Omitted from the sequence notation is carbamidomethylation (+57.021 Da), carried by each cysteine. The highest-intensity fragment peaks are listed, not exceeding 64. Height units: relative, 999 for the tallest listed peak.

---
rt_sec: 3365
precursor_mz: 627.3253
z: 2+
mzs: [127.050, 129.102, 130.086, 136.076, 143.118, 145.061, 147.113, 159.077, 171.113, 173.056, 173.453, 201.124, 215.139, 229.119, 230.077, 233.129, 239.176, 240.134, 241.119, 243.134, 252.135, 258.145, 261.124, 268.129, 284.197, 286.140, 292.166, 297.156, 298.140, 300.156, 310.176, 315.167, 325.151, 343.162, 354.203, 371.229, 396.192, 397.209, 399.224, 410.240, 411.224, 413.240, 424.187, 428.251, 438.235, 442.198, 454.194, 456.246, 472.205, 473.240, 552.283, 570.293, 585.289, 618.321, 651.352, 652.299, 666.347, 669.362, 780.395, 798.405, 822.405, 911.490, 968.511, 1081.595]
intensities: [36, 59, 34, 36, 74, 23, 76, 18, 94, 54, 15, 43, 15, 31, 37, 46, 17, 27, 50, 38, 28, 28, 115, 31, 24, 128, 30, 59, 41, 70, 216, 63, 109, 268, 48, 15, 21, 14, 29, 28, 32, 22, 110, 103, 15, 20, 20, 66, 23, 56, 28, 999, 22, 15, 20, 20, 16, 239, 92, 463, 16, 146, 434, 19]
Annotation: 147.113 is y1, 310.176 is y2, 473.240 is y3, 570.293 is y4, 669.362 is y5, 798.405 is y6, 911.490 is y7, 968.511 is y8, 1081.595 is y9, 173.056 is b2, 286.140 is b3, 343.162 is b4, 456.246 is b5, 585.289 is b6, 129.102 is y1-H2O, 130.086 is y1-NH3, 292.166 is y2-H2O, 552.283 is y4-H2O, 780.395 is y6-H2O, 268.129 is b3-H2O, 325.151 is b4-H2O, 438.235 is b5-H2O, 666.347 is b7-H2O, 145.061 is a2, 258.145 is a3, 315.167 is a4, 428.251 is a5, 618.321 is p-H2O++, 143.118 is int(LG-CO), 171.113 is int(LG), 201.124 is int(DL-CO), 215.139 is int(IE-CO), 229.119 is int(DL), 233.129 is int(PY-CO), 243.134 is int(IE), 261.124 is int(PY), 284.197 is int(LGI), 300.156 is int(GIE), 399.224 is int(DLGI), 413.240 is int(LGIE), 424.187 is int(PYY), 136.076 is imm Y
Potential peptides: {"GDLGIEVPYYK": "almost certain"}
Elemental formula: C59H88N12O18
Precursor mass error: +1.7 ppm
Bond coverage: 9 of 10
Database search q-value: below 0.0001
Measured neutral mass: 1252.636 Da
Order taken from the database: G1-D2

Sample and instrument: The study's record names Sulfurospirillum multivorans and Sulfurospirillum cavolei NBRC 109482. Proteomics of Sulfurospirillum multivorans and Sulfurospirillum cavolei to study fermentative hydrogen production. Cells were grown on pyruvate alone (fermentation) or pyruvate with fumarate as electron acceptor (respiration), and their proteomes were compared to identify the hydrogenase and enzymes involved in fermentation. Sample details: material: cells; extract: crude extract, short SDS gel cleanup. The sample was digested using trypsin. Spectra from Orbitrap Fusion, fragmentation method HCD.